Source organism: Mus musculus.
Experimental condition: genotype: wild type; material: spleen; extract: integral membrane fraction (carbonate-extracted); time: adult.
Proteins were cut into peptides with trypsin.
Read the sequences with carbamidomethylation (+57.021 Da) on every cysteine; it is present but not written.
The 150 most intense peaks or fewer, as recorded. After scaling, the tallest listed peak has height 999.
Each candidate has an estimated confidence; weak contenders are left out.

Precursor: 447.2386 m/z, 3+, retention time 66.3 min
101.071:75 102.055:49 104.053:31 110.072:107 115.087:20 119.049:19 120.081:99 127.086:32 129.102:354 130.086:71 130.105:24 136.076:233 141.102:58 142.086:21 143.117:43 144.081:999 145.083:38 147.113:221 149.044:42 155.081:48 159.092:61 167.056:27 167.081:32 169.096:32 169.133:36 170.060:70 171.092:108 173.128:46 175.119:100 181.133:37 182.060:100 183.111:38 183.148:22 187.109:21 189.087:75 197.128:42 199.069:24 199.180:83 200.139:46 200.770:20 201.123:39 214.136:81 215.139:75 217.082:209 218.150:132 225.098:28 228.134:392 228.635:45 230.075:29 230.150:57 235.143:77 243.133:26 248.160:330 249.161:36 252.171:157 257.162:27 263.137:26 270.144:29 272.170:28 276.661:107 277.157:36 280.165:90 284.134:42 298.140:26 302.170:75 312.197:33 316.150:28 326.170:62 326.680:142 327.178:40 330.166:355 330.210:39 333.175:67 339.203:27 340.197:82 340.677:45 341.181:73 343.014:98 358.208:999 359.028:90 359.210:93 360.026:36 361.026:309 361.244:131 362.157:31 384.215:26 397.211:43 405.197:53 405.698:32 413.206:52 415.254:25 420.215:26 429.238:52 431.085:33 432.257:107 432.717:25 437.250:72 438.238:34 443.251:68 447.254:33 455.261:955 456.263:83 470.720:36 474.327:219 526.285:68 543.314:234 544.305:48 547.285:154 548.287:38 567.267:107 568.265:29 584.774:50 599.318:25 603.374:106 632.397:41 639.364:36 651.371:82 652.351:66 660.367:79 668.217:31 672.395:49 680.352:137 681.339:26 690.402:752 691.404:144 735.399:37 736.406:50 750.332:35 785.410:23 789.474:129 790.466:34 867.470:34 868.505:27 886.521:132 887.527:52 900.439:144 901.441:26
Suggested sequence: none found